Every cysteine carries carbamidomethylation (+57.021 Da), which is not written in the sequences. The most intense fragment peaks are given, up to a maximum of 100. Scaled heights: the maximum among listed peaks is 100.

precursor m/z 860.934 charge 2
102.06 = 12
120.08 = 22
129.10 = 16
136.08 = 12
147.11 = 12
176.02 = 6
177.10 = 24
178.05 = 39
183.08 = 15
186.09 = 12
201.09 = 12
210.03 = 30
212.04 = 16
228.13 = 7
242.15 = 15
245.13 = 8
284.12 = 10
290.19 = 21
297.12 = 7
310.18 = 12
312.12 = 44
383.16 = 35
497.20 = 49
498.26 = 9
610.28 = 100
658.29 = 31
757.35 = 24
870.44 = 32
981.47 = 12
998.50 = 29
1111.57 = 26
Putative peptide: (pyro)-QAEANLLQLVCSTYK 99%
Modifications: cyclisation to pyroglutamate on the N-terminus | Theoretical neutral mass: 1719.8502 Da | Backbone bonds with an ion: 12 of 14 | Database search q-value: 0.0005 | Measured neutral mass: 1719.853 Da | Stretches of unproven order: Q1-A2, S12-T13
Fragment annotation: E immonium 102.06, y(1)-H2O 129.10, Y immonium 136.08, y(1) 147.11, b(2) 183.08, int. AN 186.09, int. AE 201.09, int. NL 228.13, int. LQ 242.15, a(3) 284.12, y(2) 310.18, b(3) 312.12, b(4) 383.16, b(5) 497.20, y(4) 498.26, b(6) 610.28, y(5) 658.29, y(6) 757.35, y(7) 870.44, y(8)-NH3 981.47, y(8) 998.50, y(9) 1111.57

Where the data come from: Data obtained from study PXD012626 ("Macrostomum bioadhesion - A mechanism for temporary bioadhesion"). Origin (species): Macrostomum lignano. Conditions of this sample: strain: DV1; material: adhesive footprints. Peptides were produced with trypsin as the protease. The instrument was Q Exactive, and the fragmentation method was HCD.